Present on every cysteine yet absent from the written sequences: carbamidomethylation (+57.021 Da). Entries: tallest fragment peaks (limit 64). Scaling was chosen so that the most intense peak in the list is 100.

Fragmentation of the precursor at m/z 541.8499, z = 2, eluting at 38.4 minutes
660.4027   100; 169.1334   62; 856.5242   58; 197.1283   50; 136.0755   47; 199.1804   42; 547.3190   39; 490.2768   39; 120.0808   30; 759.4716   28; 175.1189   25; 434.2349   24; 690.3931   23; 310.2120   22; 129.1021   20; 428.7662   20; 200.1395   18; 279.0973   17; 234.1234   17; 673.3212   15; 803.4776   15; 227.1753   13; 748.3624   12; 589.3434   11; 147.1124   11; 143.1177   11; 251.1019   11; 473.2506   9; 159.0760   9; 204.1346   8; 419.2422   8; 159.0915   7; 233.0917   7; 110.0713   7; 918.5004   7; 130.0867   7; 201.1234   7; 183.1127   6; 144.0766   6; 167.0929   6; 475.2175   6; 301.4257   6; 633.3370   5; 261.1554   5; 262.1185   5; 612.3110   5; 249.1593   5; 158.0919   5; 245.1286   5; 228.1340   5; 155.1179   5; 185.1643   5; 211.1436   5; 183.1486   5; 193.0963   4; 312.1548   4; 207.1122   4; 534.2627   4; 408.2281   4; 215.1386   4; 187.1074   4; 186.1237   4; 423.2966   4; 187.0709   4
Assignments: 175.12 = y1+, 434.23 = y4+, 547.32 = y5+, 660.40 = y6+, 759.47 = y7+, 856.52 = y8+, 428.77 = y8++, 227.18 = b2+, 423.30 = b4+, 158.09 = y1-NH3+, 199.18 = a2+, 310.21 = internal LPV
Top candidate: LLPVLLSTAR [99%]
Modifications: none
Precursor error: -0.6 ppm
Matched intensity: 38%
Bonds covered: 6 of 9
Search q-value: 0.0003
Source protein: Importin 4 (IPO4, F6Q4X9)
Protein positions: 870-879
Protein's organism: Equus caballus
Observed mass: 1081.685 Da
Residues whose order the peaks leave open: S7-A9

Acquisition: Taxonomy: Equus caballus. The study examines how the proteome and transcriptome of the equine embryo change during maternal recognition of pregnancy. Embryos were collected by uterine flushing from mares on days 10 to 13 after ovulation, and proteins were compared mainly between small (≤5 mm) and large (≥7 mm) embryos. Sample details: material: embryo (conceptus). The peptides result from digestion with trypsin. Data were collected with HCD fragmentation on Q Exactive HF.